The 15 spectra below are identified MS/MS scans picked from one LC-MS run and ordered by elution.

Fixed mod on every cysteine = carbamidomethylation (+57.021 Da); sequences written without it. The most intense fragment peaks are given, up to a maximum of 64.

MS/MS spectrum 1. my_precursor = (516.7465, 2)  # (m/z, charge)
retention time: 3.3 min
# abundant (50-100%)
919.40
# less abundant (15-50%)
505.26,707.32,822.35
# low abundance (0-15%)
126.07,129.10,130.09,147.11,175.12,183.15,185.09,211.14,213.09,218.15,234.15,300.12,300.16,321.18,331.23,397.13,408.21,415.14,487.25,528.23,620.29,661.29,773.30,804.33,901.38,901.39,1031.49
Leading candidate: IPDSDPSSSK [99%]
Cleavages seen: 9 of 9 | Precursor neutral mass: 1031.478 Da
Interpreted peaks:
m/z 919.40: y9
m/z 505.26: y5
m/z 822.35: y8
m/z 707.32: y7
m/z 415.14: internal-PDSD
m/z 213.09: internal-PD
m/z 901.39: y9-H2O
m/z 185.09: internal-PS
m/z 183.15: a2
m/z 620.29: y6
m/z 487.25: y5-H2O
m/z 129.10: y1-H2O
m/z 321.18: y3
m/z 234.15: y2
m/z 211.14: b2
m/z 147.11: y1
m/z 528.23: b5
m/z 300.12: internal-PDS
m/z 804.33: y8-H2O
m/z 130.09: y1-NH3
m/z 408.21: y4

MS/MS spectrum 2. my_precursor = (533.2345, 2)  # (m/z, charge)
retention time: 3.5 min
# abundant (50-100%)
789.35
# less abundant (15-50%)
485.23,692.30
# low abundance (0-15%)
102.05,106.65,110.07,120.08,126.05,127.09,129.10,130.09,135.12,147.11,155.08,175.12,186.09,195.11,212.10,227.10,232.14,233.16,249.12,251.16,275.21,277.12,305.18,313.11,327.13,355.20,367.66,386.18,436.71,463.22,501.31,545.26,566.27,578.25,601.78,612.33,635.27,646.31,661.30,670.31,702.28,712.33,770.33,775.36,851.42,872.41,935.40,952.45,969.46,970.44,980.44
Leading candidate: FEPGGDGSSGR [99%]
Cleavages seen: 7 of 10 | Precursor neutral mass: 1064.454 Da
Interpreted peaks:
m/z 789.35: y9
m/z 692.30: y8
m/z 463.22: y5
m/z 120.08: Imm-F
m/z 249.12: a2
m/z 635.27: y7
m/z 102.05: Imm-E
m/z 277.12: b2
m/z 227.10: internal-EP
m/z 155.08: internal-PG
m/z 327.13: internal-PGGD
m/z 578.25: y6
m/z 212.10: internal-PGG
m/z 232.14: y2
m/z 175.12: y1
m/z 127.09: internal-PG-CO

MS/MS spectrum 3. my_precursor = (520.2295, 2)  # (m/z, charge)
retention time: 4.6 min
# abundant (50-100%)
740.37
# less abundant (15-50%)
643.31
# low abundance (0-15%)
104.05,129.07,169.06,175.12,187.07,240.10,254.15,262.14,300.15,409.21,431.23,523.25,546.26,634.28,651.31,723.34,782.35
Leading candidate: EQMQNFDK [90%]
Cleavages seen: 5 of 7 | Precursor neutral mass: 1038.444 Da
Interpreted peaks:
m/z 782.35: y6
m/z 240.10: b2-H2O
m/z 523.25: y4
m/z 634.28: y5-NH3
m/z 409.21: y3
m/z 651.31: y5
m/z 262.14: y2
m/z 104.05: Imm-M

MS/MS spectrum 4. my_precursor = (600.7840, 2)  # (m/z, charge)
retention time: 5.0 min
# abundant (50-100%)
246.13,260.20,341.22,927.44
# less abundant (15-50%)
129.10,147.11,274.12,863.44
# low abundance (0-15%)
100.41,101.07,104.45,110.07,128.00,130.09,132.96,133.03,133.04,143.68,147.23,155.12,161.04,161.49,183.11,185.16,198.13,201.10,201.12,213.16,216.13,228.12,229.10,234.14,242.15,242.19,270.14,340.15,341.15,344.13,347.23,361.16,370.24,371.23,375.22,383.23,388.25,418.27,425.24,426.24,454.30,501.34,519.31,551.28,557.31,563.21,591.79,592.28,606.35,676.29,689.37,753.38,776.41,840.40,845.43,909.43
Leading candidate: CLSSM[Oxidation]STALSK [99%]
Cleavages seen: 9 of 10 | Precursor neutral mass: 1199.553 Da
Interpreted peaks:
m/z 246.13: a2
m/z 927.44: y9
m/z 863.44: y9-CH4SO
m/z 147.11: y1
m/z 274.12: b2
m/z 129.10: y1-H2O
m/z 840.40: y8
m/z 234.14: y2
m/z 133.04: a1
m/z 361.16: b3
m/z 606.35: y6
m/z 130.09: y1-NH3
m/z 418.27: y4
m/z 347.23: y3
m/z 753.38: y7
m/z 201.12: internal-LS
m/z 183.11: internal-LS-H2O
m/z 519.31: y5
m/z 909.43: y9-H2O
m/z 216.13: y2-H2O
m/z 592.28: prec-NH3 2+

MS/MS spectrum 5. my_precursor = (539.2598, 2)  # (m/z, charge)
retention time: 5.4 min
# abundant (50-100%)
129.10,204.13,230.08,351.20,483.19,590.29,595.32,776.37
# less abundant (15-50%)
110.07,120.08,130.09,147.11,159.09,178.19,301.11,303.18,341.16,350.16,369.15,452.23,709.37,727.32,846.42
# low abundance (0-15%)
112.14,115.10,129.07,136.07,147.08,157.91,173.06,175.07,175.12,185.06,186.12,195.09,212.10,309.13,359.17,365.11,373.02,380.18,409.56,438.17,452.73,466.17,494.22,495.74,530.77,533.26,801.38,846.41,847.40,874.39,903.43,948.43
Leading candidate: SSGHNPFFGK [99%]
Cleavages seen: 8 of 9 | Precursor neutral mass: 1076.505 Da
Interpreted peaks:
m/z 595.32: y5
m/z 204.13: y2
m/z 129.10: y1-H2O
m/z 351.20: y3
m/z 483.19: b5
m/z 147.11: y1
m/z 846.42: y7
m/z 110.07: Imm-H
m/z 709.37: y6
m/z 369.15: b4
m/z 120.08: Imm-F
m/z 727.32: b7
m/z 130.09: y1-NH3
m/z 341.16: a4
m/z 452.23: y8 2+
m/z 874.39: b8
m/z 186.12: y2-H2O
m/z 195.09: internal-GH
m/z 359.17: internal-NPF
m/z 495.74: y9 2+
m/z 466.17: b5-NH3
m/z 175.07: b2
m/z 309.13: internal-GHN
m/z 212.10: internal-NP
m/z 147.08: a2

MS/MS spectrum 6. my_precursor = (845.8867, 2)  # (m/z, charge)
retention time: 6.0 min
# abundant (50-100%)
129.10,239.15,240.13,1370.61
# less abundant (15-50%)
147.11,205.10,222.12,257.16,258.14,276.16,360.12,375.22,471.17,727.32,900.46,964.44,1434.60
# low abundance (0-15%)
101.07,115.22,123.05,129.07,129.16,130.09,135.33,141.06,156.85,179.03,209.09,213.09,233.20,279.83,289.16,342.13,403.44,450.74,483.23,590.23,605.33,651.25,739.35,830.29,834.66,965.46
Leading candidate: KQPDEEPM[Oxidation]DMVVEK [85%]
Cleavages seen: 6 of 13 | Precursor neutral mass: 1689.759 Da
Interpreted peaks:
m/z 129.10: y1-H2O
m/z 1370.61: y12-CH4SO
m/z 239.15: b2-H2O
m/z 240.13: b2-NH3
m/z 1434.60: y12
m/z 257.16: b2
m/z 964.44: y8
m/z 471.17: internal-PDEE
m/z 360.12: internal-PM[Oxidation]D
m/z 375.22: y3
m/z 276.16: y2
m/z 147.11: y1
m/z 258.14: y2-H2O
m/z 727.32: b6
m/z 605.33: y5
m/z 342.13: internal-PDE
m/z 590.23: internal-PM[Oxidation]DMV
m/z 101.07: Imm-Q
m/z 130.09: y1-NH3

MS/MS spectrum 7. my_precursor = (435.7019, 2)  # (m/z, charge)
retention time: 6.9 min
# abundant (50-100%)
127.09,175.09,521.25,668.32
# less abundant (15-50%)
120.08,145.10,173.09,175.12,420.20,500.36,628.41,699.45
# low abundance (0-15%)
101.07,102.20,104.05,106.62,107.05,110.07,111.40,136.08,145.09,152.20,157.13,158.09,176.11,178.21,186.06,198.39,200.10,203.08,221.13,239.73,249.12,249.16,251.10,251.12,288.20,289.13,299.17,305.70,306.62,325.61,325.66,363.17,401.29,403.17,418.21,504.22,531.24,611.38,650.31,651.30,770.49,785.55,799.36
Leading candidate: AMFTGGMR [99%]
Cleavages seen: 5 of 7 | Precursor neutral mass: 869.389 Da
Interpreted peaks:
m/z 668.32: y6
m/z 521.25: y5
m/z 175.09: a2
m/z 120.08: Imm-F
m/z 420.20: y4
m/z 175.12: y1
m/z 203.08: b2
m/z 221.13: internal-FT-CO
m/z 651.30: y6-NH3
m/z 104.05: Imm-M
m/z 650.31: y6-H2O
m/z 403.17: y4-NH3
m/z 799.36: y7
m/z 249.12: internal-FT
m/z 289.13: y2-NH3
m/z 158.09: y1-NH3
m/z 504.22: y5-NH3
m/z 325.66: y6-H2O 2+

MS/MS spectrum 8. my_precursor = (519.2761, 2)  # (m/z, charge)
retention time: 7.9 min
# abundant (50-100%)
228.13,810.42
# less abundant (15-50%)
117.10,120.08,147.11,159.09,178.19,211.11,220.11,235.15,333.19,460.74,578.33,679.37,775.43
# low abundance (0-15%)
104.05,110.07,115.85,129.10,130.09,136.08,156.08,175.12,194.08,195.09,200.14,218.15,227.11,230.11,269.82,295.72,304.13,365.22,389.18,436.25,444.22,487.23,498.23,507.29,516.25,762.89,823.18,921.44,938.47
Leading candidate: VQMTAAAFAK [99%]
Cleavages seen: 9 of 9 | Precursor neutral mass: 1036.538 Da
Interpreted peaks:
m/z 810.42: y8
m/z 228.13: b2
m/z 679.37: y7
m/z 211.11: b2-NH3
m/z 120.08: Imm-F
m/z 147.11: y1
m/z 460.74: y9-H2O 2+
m/z 578.33: y6
m/z 436.25: y4
m/z 129.10: y1-H2O
m/z 365.22: y3
m/z 921.44: y9-NH3
m/z 507.29: y5
m/z 218.15: y2
m/z 130.09: y1-NH3
m/z 938.47: y9
m/z 200.14: a2
m/z 104.05: Imm-M

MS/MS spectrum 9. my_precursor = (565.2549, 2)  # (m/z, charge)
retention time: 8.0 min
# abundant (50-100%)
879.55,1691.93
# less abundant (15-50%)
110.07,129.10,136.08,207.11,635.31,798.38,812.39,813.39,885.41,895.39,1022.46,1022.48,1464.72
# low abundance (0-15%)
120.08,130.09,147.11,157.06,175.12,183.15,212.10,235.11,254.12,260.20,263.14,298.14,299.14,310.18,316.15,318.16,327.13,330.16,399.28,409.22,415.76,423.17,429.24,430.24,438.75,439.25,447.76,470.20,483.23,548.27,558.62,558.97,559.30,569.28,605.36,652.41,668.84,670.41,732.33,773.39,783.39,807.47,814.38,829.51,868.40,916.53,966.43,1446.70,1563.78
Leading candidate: YAYYVCYK [99%]
Cleavages seen: 7 of 7 | Precursor neutral mass: 1128.495 Da
Interpreted peaks:
m/z 136.08: Imm-Y
m/z 129.10: y1-H2O
m/z 207.11: a2
m/z 895.39: y6
m/z 732.33: y5
m/z 569.28: y4
m/z 235.11: b2
m/z 470.20: y3
m/z 966.43: y7
m/z 147.11: y1
m/z 310.18: y2
m/z 130.09: y1-NH3

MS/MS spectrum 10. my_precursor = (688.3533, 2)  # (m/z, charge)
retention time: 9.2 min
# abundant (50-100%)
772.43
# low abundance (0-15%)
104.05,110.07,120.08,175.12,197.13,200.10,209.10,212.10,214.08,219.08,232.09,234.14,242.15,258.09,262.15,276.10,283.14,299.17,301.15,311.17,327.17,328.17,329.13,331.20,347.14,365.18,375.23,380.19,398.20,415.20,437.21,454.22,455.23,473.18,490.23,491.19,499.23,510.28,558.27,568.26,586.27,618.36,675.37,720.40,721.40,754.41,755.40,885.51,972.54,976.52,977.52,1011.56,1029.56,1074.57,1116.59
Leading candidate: AGMSGSLPGGSVISR [99%]
Cleavages seen: 10 of 14 | Precursor neutral mass: 1374.692 Da
Interpreted peaks:
m/z 772.43: y8
m/z 1029.56: y11
m/z 1116.59: y12
m/z 885.51: y9
m/z 104.05: Imm-M
m/z 972.54: y10
m/z 675.37: y7
m/z 175.12: y1
m/z 755.40: y8-NH3
m/z 473.18: b6-H2O
m/z 586.27: b7-H2O
m/z 232.09: internal-SGS
m/z 301.15: internal-GGSV
m/z 754.41: y8-H2O
m/z 347.14: b4
m/z 262.15: y2
m/z 276.10: internal-GMS
m/z 329.13: b4-H2O
m/z 258.09: internal-GMS-H2O
m/z 214.08: internal-SGS-H2O
m/z 219.08: internal-MS
m/z 398.20: internal-PGGSV
m/z 618.36: y6
m/z 375.23: y3
m/z 1011.56: y11-H2O
m/z 212.10: internal-PGG
m/z 491.19: b6

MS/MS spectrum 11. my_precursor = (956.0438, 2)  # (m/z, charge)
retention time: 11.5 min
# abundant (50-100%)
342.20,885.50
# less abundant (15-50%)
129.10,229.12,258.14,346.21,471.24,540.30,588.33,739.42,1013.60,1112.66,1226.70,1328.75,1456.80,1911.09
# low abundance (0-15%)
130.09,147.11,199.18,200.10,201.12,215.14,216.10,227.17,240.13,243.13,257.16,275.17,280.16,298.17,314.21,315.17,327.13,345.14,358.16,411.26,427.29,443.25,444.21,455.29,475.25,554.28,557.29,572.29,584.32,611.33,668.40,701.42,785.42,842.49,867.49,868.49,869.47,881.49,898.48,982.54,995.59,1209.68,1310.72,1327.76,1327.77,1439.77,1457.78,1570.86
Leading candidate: LDIIETNVKPSILEAQK [99%]
Cleavages seen: 14 of 16 | Precursor neutral mass: 1910.073 Da
Interpreted peaks:
m/z 885.50: y8
m/z 342.20: b3
m/z 1013.60: y9
m/z 229.12: b2
m/z 346.21: y3
m/z 1456.80: y13
m/z 1226.70: y11
m/z 129.10: y1-H2O
m/z 471.24: internal-DIIE
m/z 258.14: y2-NH3
m/z 588.33: y5
m/z 540.30: internal-PSILE
m/z 1328.75: y12 iso1
m/z 1112.66: y10
m/z 1327.76: y12
m/z 475.25: y4
m/z 898.48: b8
m/z 243.13: internal-IE
m/z 147.11: y1
m/z 455.29: b4
m/z 611.33: internal-PSILEA
m/z 216.10: internal-TN
m/z 257.16: y2-H2O
m/z 201.12: a2
m/z 298.17: internal-PSI
m/z 1310.72: y12-NH3
m/z 411.26: internal-PSIL
m/z 275.17: y2
m/z 314.21: a3
m/z 199.18: internal-II-CO
m/z 1439.77: y13-NH3
m/z 345.14: internal-ETN
m/z 867.49: y8-H2O
m/z 227.17: internal-II
m/z 315.17: internal-TNV
m/z 327.13: internal-ETN-H2O
m/z 280.16: internal-PSI-H2O
m/z 584.32: b5
m/z 701.42: y6
m/z 130.09: y1-NH3
m/z 427.29: a4
m/z 215.14: internal-IE-CO
m/z 443.25: y8 2+
m/z 444.21: internal-ETNV
m/z 200.10: internal-AQ
m/z 1209.68: y11-NH3
m/z 995.59: y9-H2O

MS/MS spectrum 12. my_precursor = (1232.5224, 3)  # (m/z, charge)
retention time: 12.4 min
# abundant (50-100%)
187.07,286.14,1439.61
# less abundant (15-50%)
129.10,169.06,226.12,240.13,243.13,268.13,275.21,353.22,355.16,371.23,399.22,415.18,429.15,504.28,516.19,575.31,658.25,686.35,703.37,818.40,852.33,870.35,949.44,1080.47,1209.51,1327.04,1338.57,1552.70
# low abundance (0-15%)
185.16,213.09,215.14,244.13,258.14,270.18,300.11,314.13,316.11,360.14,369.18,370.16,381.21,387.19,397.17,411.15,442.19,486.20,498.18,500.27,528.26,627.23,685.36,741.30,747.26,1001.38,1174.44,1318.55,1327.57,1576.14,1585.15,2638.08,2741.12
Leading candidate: EGVIEPDTDAPQEM[Oxidation]GDENAEITEEMMDQANDKK [90%]
Cleavages seen: 15 of 32 | Precursor neutral mass: 3694.545 Da
Interpreted peaks:
m/z 286.14: b3
m/z 1439.61: y12
m/z 187.07: b2
m/z 703.37: y6
m/z 1080.47: y9
m/z 275.21: y2
m/z 949.44: y8
m/z 818.40: y7
m/z 1209.51: y10
m/z 355.16: internal-PQE
m/z 686.35: y6-NH3
m/z 575.31: y5
m/z 243.13: internal-IE
m/z 268.13: b3-H2O
m/z 1552.70: y13
m/z 1338.57: y11
m/z 226.12: internal-PQ
m/z 504.28: y4
m/z 371.23: a4
m/z 129.10: y1-H2O
m/z 169.06: b2-H2O
m/z 399.22: b4
m/z 258.14: a3
m/z 314.13: internal-PDT
m/z 213.09: internal-PD
m/z 381.21: b4-H2O
m/z 528.26: b5
m/z 500.27: a5
m/z 1576.14: y28-NH3 2+
m/z 360.14: internal-TEE
m/z 215.14: internal-IT
m/z 244.13: y4-NH3 2+
m/z 270.18: internal-GVI
m/z 685.36: y6-H2O

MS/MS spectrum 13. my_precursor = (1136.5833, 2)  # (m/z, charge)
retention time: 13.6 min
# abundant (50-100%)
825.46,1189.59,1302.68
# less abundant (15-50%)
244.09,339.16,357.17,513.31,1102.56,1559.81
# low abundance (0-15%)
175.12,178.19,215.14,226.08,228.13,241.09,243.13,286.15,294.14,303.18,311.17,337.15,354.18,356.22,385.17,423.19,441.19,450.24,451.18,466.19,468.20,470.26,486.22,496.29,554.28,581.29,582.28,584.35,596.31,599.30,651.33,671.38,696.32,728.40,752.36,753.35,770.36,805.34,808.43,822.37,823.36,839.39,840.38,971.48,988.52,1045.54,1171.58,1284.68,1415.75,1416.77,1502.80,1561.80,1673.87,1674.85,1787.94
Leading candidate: ENLELNGSILSGGYPGSAPLQR [99%]
Cleavages seen: 19 of 21 | Precursor neutral mass: 2271.152 Da
Interpreted peaks:
m/z 825.46: y8
m/z 1189.59: y12
m/z 1302.68: y13
m/z 1102.56: y11
m/z 513.31: y4
m/z 1559.81: y16
m/z 244.09: b2
m/z 339.16: b3-H2O
m/z 357.17: b3
m/z 1045.54: y10
m/z 988.52: y9
m/z 496.29: y4-NH3
m/z 175.12: y1
m/z 808.43: y8-NH3
m/z 486.22: b4
m/z 1502.80: y15
m/z 243.13: internal-LE
m/z 1415.75: y14
m/z 584.35: y5
m/z 226.08: b2-H2O
m/z 1673.87: y17
m/z 228.13: internal-NL
m/z 303.18: y2
m/z 356.22: internal-LEL
m/z 752.36: b7-H2O
m/z 286.15: y2-NH3
m/z 581.29: b5-H2O
m/z 728.40: y7
m/z 839.39: b8-H2O
m/z 599.30: b5
m/z 470.26: internal-NLEL
m/z 1284.68: y13-H2O
m/z 671.38: y6
m/z 696.32: b6-NH3
m/z 1171.58: y12-H2O
m/z 770.36: b7
m/z 215.14: internal-LE-CO

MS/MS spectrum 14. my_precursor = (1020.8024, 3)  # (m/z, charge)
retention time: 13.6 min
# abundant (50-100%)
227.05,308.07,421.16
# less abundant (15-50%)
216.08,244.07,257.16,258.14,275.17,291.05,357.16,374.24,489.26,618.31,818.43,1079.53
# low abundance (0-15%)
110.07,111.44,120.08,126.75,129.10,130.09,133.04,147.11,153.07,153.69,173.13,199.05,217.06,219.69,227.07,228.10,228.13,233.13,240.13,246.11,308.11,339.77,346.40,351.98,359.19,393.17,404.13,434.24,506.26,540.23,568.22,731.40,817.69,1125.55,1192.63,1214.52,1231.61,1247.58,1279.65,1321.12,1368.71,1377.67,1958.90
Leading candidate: CM[Oxidation]LFSSALVSSHSDNESLGGFSIEDVQK [90%]
Cleavages seen: 13 of 27 | Precursor neutral mass: 3059.385 Da
Interpreted peaks:
m/z 308.07: b2
m/z 421.16: b3
m/z 1079.53: y10
m/z 357.16: b3-CH4SO
m/z 618.31: y5
m/z 258.14: y2-NH3
m/z 244.07: b2-CH4SO
m/z 489.26: y4
m/z 275.17: y2
m/z 374.24: y3
m/z 257.16: y2-H2O
m/z 818.43: y7
m/z 540.23: a4
m/z 133.04: a1
m/z 120.08: Imm-F
m/z 393.17: a3
m/z 129.10: y1-H2O
m/z 1279.65: y12
m/z 110.07: Imm-H
m/z 1192.63: y11
m/z 147.11: y1
m/z 246.11: internal-SSA
m/z 731.40: y6
m/z 359.19: internal-SSAL
m/z 228.10: internal-SSA-H2O
m/z 568.22: b4
m/z 228.13: internal-VQ
m/z 130.09: y1-NH3

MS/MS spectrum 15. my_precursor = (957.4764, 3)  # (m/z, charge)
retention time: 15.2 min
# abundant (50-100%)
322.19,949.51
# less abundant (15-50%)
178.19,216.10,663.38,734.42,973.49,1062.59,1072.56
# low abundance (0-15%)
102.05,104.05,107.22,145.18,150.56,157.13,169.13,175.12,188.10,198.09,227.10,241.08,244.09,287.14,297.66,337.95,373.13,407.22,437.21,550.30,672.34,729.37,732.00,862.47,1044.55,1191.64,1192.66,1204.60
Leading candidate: EPVVQHGPFVMNTNEEISQAILDFR [90%]
Cleavages seen: 11 of 24 | Precursor neutral mass: 2869.407 Da
Interpreted peaks:
m/z 322.19: y2
m/z 949.51: y8
m/z 1062.59: y9
m/z 973.49: b9-H2O
m/z 1072.56: b10-H2O
m/z 734.42: y6
m/z 663.38: y5
m/z 216.10: internal-NT
m/z 550.30: y4
m/z 1204.60: b11-NH3
m/z 1191.64: y10
m/z 437.21: y3
m/z 729.37: b7-H2O
m/z 244.09: internal-NE
m/z 175.12: y1
m/z 862.47: y7
m/z 672.34: b6-H2O
m/z 373.13: internal-NEE
m/z 104.05: Imm-M
m/z 188.10: internal-NT-CO
m/z 227.10: b2
m/z 407.22: b4-H2O
m/z 198.09: internal-NT-H2O
m/z 102.05: a1

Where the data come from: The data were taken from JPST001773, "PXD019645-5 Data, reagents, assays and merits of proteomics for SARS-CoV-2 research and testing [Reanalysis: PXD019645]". Deep-scale proteomes of cell line models used in SARS-CoV-2 research (Calu-3, Caco-2, ACE2-transfected A549, Vero E6) and proteome changes upon viral infection of Vero E6 cells, reanalysed here. Proteins were digested with trypsin. Source instrument: Orbitrap Fusion Lumos.